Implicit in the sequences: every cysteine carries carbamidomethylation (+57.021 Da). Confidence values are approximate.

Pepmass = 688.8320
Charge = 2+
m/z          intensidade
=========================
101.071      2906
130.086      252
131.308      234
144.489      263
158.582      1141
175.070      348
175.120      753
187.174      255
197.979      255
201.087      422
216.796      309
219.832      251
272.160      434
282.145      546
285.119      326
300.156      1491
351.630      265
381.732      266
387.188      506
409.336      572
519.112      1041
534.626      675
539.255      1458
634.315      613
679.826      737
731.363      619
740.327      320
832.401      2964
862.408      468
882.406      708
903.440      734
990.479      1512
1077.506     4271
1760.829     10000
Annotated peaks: 1077.506 y11+ | 832.401 y8+ | 990.479 y10+ | 300.156 b3+ | 539.255 y11++ | 175.120 y1+ | 679.826 precursor-H2O++ | 903.440 y9+ | 731.363 y7+ | 282.145 b3-H2O+ | 387.188 b4+ | 862.408 b9-H2O+ | 272.160 a3+ | 201.087 b2+ | 175.070 SS internal
Possible peptides:
1. [Acetyl]-ASVSSATFSGHGAR [0.99]
Elemental formula: C57H89N19O21; Matched intensity: 46%; Bonds covered: 7 of 13; Source protein: 5'-deoxynucleotidase HDDC2 (HDDC2, Q7Z4H3); Species: Homo sapiens; Neutral mass: 1375.649 Da

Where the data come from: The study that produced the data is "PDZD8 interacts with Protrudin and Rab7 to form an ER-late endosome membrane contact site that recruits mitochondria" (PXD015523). This one is from Homo sapiens. Recorded for this sample: strain: HCT116; material: cells; treatment: DSP crosslinking; extract: immunoprecipitation, on-bead tryptic digest. Protease: trypsin. Mass spectrometer: Q Exactive Plus. Multiply charged fragments may be listed at their singly charged m/z, since the data were charge-deconvoluted.